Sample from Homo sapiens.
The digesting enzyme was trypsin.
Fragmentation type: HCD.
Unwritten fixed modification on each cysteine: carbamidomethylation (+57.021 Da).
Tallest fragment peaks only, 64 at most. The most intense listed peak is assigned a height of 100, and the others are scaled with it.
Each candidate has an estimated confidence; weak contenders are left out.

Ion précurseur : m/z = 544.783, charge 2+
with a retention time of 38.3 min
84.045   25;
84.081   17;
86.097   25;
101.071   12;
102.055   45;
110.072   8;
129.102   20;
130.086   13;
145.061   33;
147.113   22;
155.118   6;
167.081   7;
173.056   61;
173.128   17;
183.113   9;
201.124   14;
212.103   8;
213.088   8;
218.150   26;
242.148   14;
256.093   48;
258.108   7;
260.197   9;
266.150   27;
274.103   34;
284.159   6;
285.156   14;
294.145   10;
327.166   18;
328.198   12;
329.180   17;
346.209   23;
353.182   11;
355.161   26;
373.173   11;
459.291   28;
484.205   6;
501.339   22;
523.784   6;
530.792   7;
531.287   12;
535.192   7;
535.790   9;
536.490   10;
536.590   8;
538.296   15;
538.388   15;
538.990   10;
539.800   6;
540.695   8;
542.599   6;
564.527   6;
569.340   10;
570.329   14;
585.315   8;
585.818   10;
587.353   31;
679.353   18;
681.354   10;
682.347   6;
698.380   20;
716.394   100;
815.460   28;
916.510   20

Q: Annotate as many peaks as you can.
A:
* 716.39 = y6
* 173.06 = b1
* 256.09 = b2-H2O
* 102.06 = imm(E)
* 274.10 = b2
* 145.06 = a1
* 587.35 = y5
* 459.29 = y4
* 815.46 = y7
* 218.15 = y2
* 355.16 = b3-H2O
* 84.05 = imm(E-H2O)
* 86.10 = imm(L/I)
* 346.21 = y3
* 147.11 = y1
* 129.10 = y1-H2O
* 916.51 = y8
* 698.38 = y6-H2O
* 84.08 = imm(K-NH3)
* 329.18 = y3-NH3
* 570.33 = y5-NH3
* 201.12 = y2-NH3
* 242.15 = QL internal
* 130.09 = y1-NH3
* 328.20 = y3-H2O
* 101.07 = imm(Q)
* 373.17 = b3
* 258.11 = EQ internal
* 484.21 = b4-H2O

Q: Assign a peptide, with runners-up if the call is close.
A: [Carbamyl]-ETVEQLQAK, 0.99

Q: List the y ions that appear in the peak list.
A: y1, y2, y3, y4, y5, y6, y7 and y8.

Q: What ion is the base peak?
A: That peak, m/z 716.394, is y6: the last 6 residues (EQLQAK), charge 1+.

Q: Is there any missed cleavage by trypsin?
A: Missed sites: 0.

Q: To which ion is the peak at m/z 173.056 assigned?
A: m/z 173.056 is assigned as b1, that is, the first residue (E), charge 1+.